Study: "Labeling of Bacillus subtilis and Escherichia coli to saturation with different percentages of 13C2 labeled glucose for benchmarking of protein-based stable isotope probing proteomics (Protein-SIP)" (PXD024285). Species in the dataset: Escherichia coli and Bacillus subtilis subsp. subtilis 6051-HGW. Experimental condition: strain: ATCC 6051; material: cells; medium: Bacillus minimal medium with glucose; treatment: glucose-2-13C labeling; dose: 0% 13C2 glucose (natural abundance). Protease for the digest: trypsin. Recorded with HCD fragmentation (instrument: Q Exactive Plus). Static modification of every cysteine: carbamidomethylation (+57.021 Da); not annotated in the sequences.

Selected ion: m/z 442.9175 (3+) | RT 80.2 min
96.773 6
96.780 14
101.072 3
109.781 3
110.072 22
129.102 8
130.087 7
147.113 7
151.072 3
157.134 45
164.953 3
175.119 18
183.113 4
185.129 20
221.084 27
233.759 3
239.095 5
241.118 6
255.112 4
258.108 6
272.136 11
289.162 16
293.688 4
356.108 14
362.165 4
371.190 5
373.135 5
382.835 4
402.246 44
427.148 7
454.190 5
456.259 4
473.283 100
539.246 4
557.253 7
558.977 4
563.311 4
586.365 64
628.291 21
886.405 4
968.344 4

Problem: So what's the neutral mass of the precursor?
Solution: Using (m/z − 1.00728) × 3, the mass is 1325.731 Da.

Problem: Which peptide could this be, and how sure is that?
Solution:
#1 AIQEDALLALNR | confident, 99%

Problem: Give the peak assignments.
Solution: {"175.119": "y1+", "289.162": "y2+", "402.246": "y3+", "473.283": "y4+", "586.365": "y5+", "293.688": "y5++", "185.129": "b2+", "557.253": "b5+", "628.291": "b6+", "272.136": "y2-NH3+", "456.259": "y4-NH3+", "539.246": "b5-H2O+", "157.134": "a2+", "258.108": "int. QE", "371.190": "int. IQE", "373.135": "int. QED", "101.072": "imm. Q"}